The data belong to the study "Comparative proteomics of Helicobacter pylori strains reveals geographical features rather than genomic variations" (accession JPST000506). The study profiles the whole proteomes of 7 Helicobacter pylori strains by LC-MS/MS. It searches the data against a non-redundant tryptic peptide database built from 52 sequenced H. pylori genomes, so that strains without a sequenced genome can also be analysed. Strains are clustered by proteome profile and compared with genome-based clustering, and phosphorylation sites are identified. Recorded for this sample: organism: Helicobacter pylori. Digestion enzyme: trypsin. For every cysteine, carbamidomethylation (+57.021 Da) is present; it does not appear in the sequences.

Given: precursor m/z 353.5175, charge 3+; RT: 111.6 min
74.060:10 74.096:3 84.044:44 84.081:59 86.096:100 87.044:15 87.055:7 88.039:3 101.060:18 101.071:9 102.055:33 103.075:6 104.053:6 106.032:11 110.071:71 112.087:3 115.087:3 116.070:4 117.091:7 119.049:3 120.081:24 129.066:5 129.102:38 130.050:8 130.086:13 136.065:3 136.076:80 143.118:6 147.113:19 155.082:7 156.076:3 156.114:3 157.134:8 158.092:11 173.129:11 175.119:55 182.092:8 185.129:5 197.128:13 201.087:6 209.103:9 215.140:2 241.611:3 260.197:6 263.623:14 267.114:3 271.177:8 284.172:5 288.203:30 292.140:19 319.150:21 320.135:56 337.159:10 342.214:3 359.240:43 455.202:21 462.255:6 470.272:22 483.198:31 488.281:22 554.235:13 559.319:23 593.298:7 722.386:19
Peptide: QAHYAEALR [99%]
Mods: none; Matched intensity: 66%; Bonds covered: 6 of 8; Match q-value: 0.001; Neutral mass: 1057.531 Da; Order not fixed by the main ion series: Q1-H3
Identified fragments: [(84.044, "Imm-E-H2O"), (86.096, "Imm-L/I"), (101.071, "a1"), (102.055, "Imm-E"), (110.071, "Imm-H"), (112.087, "Imm-R-NH3"), (136.076, "Imm-Y"), (157.134, "int(AL-CO)"), (158.092, "y1-NH3"), (175.119, "y1"), (182.092, "b2-H2O"), (185.129, "int(AL)"), (201.087, "int(AE)"), (209.103, "int(AH)"), (241.611, "b4-H2O 2+"), (271.177, "y2-NH3"), (288.203, "y2"), (319.150, "b3-H2O"), (320.135, "b3-NH3"), (337.159, "b3"), (342.214, "y3-NH3"), (359.240, "y3"), (470.272, "y4-H2O"), (483.198, "b4-NH3"), (488.281, "y4"), (554.235, "b5-NH3"), (559.319, "y5"), (722.386, "y6")]